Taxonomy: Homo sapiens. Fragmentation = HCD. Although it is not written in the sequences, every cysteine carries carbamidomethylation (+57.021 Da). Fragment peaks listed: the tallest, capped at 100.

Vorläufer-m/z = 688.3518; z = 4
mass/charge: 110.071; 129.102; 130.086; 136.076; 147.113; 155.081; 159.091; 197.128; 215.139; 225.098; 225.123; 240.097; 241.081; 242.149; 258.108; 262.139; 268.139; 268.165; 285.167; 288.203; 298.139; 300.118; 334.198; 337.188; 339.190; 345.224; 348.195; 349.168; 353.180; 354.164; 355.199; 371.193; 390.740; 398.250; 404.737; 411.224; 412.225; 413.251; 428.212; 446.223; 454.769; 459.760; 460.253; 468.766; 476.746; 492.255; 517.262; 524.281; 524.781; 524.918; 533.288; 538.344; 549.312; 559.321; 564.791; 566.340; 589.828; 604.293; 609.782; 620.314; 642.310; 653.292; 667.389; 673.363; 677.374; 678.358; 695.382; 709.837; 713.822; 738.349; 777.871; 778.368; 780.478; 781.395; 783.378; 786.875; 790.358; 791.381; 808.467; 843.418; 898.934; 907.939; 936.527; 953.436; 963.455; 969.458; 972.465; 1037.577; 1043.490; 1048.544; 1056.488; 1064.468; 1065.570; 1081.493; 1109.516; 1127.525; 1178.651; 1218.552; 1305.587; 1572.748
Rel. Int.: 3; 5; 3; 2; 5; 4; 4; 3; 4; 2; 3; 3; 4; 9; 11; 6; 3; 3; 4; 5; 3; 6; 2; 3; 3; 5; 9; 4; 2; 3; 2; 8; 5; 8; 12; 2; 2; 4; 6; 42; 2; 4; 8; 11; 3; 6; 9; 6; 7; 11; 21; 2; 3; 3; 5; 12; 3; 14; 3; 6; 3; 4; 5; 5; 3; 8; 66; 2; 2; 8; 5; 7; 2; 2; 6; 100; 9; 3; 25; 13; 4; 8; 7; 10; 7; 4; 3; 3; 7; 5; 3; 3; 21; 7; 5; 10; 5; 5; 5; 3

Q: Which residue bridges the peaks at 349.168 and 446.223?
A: With a residue mass of 97.053, proline (P) matches the gap of 97.055.

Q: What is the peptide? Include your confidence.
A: [+42.0106]-NKLPAELQELPGLSHQYWSAPSDK
Match probability: 99%

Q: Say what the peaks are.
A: {"imm(H)": 110.071, "y1-H2O": 129.102, "y1-NH3": 130.086, "imm(Y)": 136.076, "y1": 147.113, "internal PG": 155.081, "imm(W)": 159.091, "internal SH": 225.098, "internal QE-H2O": 240.097, "internal LQ": 242.149, "internal QE": 258.108, "y2": 262.139, "internal LPG": 268.165, "internal PAE": 298.139, "internal PSD": 300.118, "b6-H2O²⁺": 339.190, "b6²⁺": 348.195, "y3": 349.168, "internal ELQ-H2O": 353.180, "internal PGLS": 355.199, "internal ELQ": 371.193, "b7²⁺": 404.737, "internal LPAE": 411.224, "y4-H2O": 428.212, "y4": 446.223, "b8-H2O²⁺": 459.760, "b8-NH3²⁺": 460.253, "b8²⁺": 468.766, "internal PGLSH": 492.255, "y5": 517.262, "b9-H2O²⁺": 524.281, "b9-H2O²⁺+i": 524.781, "y14³⁺": 524.918, "b9²⁺": 533.288, "b5-NH3": 549.312, "b10²⁺": 589.828, "y6": 604.293, "y10²⁺": 609.782, "internal PGLSHQ": 620.314, "y11²⁺": 653.292, "b6": 695.382, "y12²⁺": 709.837, "y13²⁺": 738.349, "y14-H2O²⁺": 777.871, "y14-NH3²⁺": 778.368, "y14²⁺": 786.875, "b7": 808.467, "y15²⁺": 843.418, "y16-H2O²⁺": 898.934, "y16²⁺": 907.939, "b8": 936.527, "y8": 953.436, "y17-NH3²⁺": 963.455, "b9-NH3": 1048.544, "y9-NH3": 1064.468, "b9": 1065.570, "y9": 1081.493, "b10": 1178.651, "y10": 1218.552, "y11": 1305.587, "y14": 1572.748}